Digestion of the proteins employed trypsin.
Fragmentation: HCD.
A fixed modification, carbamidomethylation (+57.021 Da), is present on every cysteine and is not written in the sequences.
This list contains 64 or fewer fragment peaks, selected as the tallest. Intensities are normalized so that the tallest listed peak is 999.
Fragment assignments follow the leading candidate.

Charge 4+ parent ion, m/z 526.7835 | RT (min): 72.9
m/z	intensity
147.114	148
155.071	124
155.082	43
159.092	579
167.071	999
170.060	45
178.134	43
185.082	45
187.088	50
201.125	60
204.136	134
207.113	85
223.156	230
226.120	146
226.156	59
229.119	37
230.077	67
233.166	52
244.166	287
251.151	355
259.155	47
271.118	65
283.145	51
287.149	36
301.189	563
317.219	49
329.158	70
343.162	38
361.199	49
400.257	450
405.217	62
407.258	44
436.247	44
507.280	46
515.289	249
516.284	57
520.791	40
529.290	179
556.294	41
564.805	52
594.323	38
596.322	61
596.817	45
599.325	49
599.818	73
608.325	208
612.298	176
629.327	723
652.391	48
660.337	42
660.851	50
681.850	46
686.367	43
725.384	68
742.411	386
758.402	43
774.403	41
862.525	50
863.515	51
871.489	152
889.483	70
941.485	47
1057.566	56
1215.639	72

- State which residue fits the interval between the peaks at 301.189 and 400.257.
  A difference of 99.068 is observed; it matches valine (V), residue mass 99.068.

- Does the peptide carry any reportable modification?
  The answer is no.

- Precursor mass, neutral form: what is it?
  (m/z − 1.00728) × 4 = 2103.105 Da.

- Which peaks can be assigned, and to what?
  {"y1+": 147.11, "y2+": 244.17, "y3+": 301.19, "y4+": 400.26, "y5+": 515.29, "y6+": 629.33, "y7+": 742.41, "y8+": 889.48, "b6+": 758.40, "b7+": 871.49, "b7++": 436.25, "b8+": 1057.57, "b8++": 529.29, "b9++": 564.81, "b10+": 1215.64, "b10++": 608.33, "b11++": 681.85, "y2-H2O+": 226.16, "y6-NH3+": 612.30, "y7-NH3+": 725.38, "b9-NH3++": 556.29, "b10-H2O++": 599.33, "b10-NH3++": 599.82, "internal GP": 155.08, "internal ND": 230.08, "internal LND": 343.16, "imm. W": 159.09}

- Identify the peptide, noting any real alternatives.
  #1 KKKEDELWASFLNDVGPK 99%

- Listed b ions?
  b6, b7, b8, b9, b10 and b11.

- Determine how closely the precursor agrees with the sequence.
  Since the calculated m/z is 526.7823, the error works out to +2.3 ppm.

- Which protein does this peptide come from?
  Craniofacial development protein 1 (CFDP1, Q9UEE9), residues 107 to 124.